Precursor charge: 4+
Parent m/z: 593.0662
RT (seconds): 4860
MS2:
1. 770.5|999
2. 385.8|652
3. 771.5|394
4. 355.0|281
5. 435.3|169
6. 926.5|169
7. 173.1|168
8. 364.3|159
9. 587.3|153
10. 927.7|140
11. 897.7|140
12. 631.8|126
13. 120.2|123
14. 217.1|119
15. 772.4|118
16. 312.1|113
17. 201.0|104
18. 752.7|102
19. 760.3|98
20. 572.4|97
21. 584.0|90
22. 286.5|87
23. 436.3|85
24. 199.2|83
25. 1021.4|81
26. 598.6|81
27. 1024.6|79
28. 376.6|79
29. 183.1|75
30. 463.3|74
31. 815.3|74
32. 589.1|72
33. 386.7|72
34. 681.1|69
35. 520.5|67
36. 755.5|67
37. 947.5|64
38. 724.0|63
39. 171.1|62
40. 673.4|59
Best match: ISEFVFQHLNDIGVPTHFIR
Match confidence: very high
Mods: none; Chemical formula: C111H165N29O29; Mass error: +1.2 ppm; Precursor neutral mass: 2368.236 Da
Fragment annotation: {"y3": 435.3, "y4": 572.4, "y5": 673.4, "y6": 770.5, "y8": 926.5, "y9(2+)": 520.5, "y13(2+)": 760.3, "y15(2+)": 897.7, "y16(3+)": 631.8, "y18(3+)": 724.0, "y19(3+)": 752.7, "b2-H2O": 183.1, "b3-H2O": 312.1, "a2": 173.1, "y10(3+) or y6(2+)": 385.8, "imm(F)": 120.2, "y6 iso1": 771.5}

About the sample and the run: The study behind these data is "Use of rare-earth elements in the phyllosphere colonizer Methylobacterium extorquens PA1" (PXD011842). The analysed material came from Methylorubrum extorquens PA1. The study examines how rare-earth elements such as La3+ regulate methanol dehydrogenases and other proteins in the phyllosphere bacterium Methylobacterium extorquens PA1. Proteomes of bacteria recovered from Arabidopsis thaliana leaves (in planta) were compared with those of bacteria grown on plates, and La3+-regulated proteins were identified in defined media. Experimental condition: strain: PA1; material: bacterial cells; setting: in planta (Arabidopsis thaliana phyllosphere). For digestion, trypsin was used. Run on Orbitrap Fusion, fragmented with HCD. Fragment m/z values are accurate only to about 0.5.